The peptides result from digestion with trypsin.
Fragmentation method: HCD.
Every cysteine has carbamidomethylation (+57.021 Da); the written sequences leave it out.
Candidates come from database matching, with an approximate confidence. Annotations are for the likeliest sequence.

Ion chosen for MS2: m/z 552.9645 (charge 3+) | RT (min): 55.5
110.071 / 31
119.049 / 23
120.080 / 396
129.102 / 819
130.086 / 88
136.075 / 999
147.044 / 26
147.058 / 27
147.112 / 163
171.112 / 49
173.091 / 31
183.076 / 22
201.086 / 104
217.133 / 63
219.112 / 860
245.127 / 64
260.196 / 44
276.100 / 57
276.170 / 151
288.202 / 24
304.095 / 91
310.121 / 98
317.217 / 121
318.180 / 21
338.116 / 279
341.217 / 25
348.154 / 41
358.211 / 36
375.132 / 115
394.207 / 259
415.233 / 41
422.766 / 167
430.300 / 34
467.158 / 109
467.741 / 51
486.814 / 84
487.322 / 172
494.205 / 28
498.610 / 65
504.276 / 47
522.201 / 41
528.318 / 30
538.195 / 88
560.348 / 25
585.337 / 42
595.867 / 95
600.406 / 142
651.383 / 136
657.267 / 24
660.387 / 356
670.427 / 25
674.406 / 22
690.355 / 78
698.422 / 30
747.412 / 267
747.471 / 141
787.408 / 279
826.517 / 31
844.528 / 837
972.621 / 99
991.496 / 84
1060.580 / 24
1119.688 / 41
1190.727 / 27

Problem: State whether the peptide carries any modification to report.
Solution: Yes. Reportable: carbamylation on the N-terminus.

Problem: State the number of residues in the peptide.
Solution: Residue count: 14.

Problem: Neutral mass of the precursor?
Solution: The value is 1655.872 Da, the product of (m/z − 1.00728) and 3.

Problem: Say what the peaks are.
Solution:
y1 147.112
y2 260.196
y3 317.217
y4 430.300
y5 487.322
y6 600.406
y7 747.471
y8 844.528
y8^2+ 422.766
y9 972.621
y9^2+ 486.814
y10 1119.688
y10^2+ 560.348
y11 1190.727
y11^2+ 595.867
y12^2+ 660.387
b2 338.116
b3 467.158
b4 538.195
y1-H2O 129.102
y1-NH3 130.086
y12-H2O^2+ 651.383
a2 310.121
LG internal 171.112
EA-CO internal 173.091
EA-H2O internal 183.076
EA internal 201.086
PF-CO internal 217.133
AF internal 219.112
PF internal 245.127
FK internal 276.170
FLG internal 318.180
LGIG internal 341.217
EAF internal 348.154
PFL internal 358.211
PFLG internal 415.233
PFLGI internal 528.318
PFLGIG internal 585.337
imm. F 120.080
imm. Y 136.075

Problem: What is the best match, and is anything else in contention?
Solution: (carb)-YMEAFKPFLGIGLK, probability 99%

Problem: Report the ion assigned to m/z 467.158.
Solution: The ion at m/z 467.158 is b3, corresponding to the first 3 residues (YME), charge 1+.